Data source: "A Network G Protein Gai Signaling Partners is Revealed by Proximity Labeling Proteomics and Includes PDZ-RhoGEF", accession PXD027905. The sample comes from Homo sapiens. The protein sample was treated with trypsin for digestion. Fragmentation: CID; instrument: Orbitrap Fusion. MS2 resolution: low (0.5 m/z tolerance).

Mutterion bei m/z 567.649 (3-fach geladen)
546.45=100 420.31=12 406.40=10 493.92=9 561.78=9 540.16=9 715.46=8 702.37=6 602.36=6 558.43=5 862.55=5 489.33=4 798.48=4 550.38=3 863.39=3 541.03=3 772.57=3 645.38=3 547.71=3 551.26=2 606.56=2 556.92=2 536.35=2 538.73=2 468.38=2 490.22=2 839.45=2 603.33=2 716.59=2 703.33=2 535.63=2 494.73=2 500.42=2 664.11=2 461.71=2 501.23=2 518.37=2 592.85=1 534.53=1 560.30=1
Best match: (+229.16)-LSQSGHM(+15.99)LLNLSR
Estimated confidence: very strong, 99%
Runners-up: none
Monoisotopic mass: 1699.9242 Da; Matched intensity: 33%; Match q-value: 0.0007; Residues the ladder does not order: L1-Q3, N10-R13
Fragment assignments: 420.31: b6^2; 493.92: b7^2; 561.78: parent-18^3; 715.46: y6; 702.37: b5; 602.36: y5; 558.43: b3; 862.55: y7; 489.33: y4; 550.38: b8^2; 863.39: y7 13C; 645.38: b4; 839.45: b6; 603.33: y5 13C; 716.59: y6 13C; 703.33: b5 13C